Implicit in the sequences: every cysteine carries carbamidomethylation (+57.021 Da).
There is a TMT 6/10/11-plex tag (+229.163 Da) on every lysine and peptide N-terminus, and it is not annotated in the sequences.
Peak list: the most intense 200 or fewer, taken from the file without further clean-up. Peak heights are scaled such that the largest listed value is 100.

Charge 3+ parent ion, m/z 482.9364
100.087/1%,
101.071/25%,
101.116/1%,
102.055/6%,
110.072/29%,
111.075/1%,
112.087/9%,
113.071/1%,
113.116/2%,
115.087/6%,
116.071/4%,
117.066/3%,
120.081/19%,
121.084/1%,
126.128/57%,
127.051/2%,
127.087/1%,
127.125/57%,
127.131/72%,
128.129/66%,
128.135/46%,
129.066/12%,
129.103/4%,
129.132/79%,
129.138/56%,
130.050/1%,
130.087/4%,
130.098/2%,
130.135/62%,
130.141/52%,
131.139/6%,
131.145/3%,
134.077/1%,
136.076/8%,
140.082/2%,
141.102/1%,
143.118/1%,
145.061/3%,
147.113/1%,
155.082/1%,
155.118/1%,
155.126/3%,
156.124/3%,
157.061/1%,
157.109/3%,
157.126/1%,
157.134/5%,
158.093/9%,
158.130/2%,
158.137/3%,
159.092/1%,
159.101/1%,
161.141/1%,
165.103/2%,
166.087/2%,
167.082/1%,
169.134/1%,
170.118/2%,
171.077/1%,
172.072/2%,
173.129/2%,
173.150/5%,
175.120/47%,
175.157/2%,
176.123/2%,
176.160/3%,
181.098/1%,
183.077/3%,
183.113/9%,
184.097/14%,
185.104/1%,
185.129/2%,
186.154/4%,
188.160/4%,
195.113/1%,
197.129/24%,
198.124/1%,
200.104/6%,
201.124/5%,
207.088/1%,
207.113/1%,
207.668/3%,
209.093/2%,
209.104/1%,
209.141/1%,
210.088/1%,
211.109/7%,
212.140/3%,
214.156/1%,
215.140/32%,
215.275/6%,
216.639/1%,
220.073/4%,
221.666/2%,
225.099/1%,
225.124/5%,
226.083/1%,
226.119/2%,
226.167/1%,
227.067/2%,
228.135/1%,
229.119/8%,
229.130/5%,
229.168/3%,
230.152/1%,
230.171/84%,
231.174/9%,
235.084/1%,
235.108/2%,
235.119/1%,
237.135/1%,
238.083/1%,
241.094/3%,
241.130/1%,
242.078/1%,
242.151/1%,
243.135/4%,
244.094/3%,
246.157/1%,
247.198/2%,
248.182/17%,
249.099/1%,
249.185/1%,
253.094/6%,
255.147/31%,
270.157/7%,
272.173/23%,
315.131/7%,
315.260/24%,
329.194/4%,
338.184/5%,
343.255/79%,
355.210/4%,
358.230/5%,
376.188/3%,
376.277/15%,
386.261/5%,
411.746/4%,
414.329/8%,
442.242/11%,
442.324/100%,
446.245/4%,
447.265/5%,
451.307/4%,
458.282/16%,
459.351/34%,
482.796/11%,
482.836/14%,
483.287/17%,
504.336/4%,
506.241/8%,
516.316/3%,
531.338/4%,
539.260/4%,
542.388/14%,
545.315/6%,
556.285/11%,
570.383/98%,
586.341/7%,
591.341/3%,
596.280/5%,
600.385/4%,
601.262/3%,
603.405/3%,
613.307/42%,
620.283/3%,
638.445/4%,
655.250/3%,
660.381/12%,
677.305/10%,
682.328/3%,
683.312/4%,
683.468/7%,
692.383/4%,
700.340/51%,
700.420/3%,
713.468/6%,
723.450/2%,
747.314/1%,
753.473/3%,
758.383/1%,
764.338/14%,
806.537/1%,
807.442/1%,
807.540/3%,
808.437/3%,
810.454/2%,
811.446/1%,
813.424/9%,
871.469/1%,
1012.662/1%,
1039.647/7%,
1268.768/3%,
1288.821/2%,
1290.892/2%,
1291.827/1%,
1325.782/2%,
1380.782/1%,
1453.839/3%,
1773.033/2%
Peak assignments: 175.120 (y1) | 272.173 (y2) | 506.241 (y4) | 620.283 (y5) | 677.305 (y6) | 764.338 (y7) | 343.255 (b1) | 442.324 (b2) | 570.383 (b3) | 683.468 (b4) | 157.109 (y1-H2O) | 158.093 (y1-NH3) | 255.147 (y2-NH3) | 355.210 (y3-CH4SO) | 442.242 (y4-CH4SO) | 556.285 (y5-CH4SO) | 613.307 (y6-CH4SO) | 700.340 (y7-CH4SO) | 747.314 (y7-NH3) | 813.424 (y8-CH4SO) | 753.473 (b5-NH3) | 315.260 (a1) | 414.329 (a2) | 542.388 (a3) | 101.071 (Imm-Q) | 112.087 (Imm-R-NH3) | 230.171 (tag ion) | 126.128 (reporter) | 127.125 (reporter) | 127.131 (reporter) | 128.129 (reporter) | 128.135 (reporter) | 129.132 (reporter) | 129.138 (reporter) | 130.135 (reporter) | 130.141 (reporter) | 131.139 (reporter) | 131.145 (reporter) | 176.123 (y1 13C) | 231.174 (tag ion 13C)
Likeliest peptide: IVQISGNSM[+15.9949]PR, near certain
Chemical formula: C58[13C]4H108N17[15N]O19S
Monoisotopic mass: 1445.7863 Da
Mass error: +0.7 ppm
Matched intensity: 66%
Bonds covered: 9 of 10
Organism: Homo sapiens
Precursor neutral mass: 1445.787 Da

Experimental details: Material from Homo sapiens was analysed. Human iPSC-derived alveolar epithelial type 2 cells (iAEC2s) engineered with a doxycycline-inducible oncogenic KRAS G12D cassette were used to model the earliest events of lung adenocarcinoma initiation. Dox-exposed and vehicle-exposed cells were compared by TMT-labelled deep proteomics and phosphoproteomics; all eight samples were pooled in one TMT set, so every run holds both conditions. Protease used: trypsin. What were the spectra measured on? Q Exactive HF-X. Where isotope peaks gave a fragment's charge, it was converted to its singly charged m/z.